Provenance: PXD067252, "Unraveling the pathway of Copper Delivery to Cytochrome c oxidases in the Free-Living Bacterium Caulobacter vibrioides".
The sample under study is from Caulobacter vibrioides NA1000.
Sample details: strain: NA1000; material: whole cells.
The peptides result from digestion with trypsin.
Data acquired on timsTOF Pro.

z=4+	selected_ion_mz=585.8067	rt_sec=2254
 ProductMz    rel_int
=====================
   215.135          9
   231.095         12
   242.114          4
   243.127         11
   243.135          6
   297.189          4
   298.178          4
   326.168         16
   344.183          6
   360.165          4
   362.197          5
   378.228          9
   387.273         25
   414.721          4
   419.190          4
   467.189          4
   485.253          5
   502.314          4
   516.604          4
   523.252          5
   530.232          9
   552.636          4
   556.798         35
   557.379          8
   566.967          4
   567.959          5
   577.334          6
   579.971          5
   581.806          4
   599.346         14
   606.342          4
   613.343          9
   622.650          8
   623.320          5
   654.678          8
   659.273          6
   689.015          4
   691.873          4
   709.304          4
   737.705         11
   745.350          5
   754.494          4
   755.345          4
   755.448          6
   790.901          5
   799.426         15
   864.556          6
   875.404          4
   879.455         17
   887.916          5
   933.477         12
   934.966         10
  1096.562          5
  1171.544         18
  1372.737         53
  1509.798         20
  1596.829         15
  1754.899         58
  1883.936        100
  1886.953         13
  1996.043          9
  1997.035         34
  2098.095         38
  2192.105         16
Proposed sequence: IETIEGTSHFLPMERPDLVR
Certainty: secure
Could also be: none
Modified residues: none; Chemical formula: C103H166N28O32S; Precursor error: +1.4 ppm; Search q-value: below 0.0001; Source protein: Alpha/beta hydrolase superfamily protein (CCNA_00360, A0A0H3C6M5); Residues: 268-287; Precursor neutral mass: 2339.198 Da; Stretches of unproven order: I1-E2, G6-T7, P12-E14, P16-D17, L18-R20
Fragment matches: 387.273 y3 +LVR | 599.346 y5 +PD | 755.448 y6 +R | 378.228 y6++ | 556.798 y9++ +PME | 613.343 y10++ +L | 1372.737 y11 +F | 1509.798 y12 +H | 1596.829 y13 +S | 1754.899 y15 +GT | 1883.936 y16 +E | 1997.035 y17 +I | 2098.095 y18 +T | 243.135 b2 +IE | 344.183 b3 +T | 933.477 y16-H2O++ | 326.168 b3-H2O | 215.135 a2 | 485.253 int(SHFL)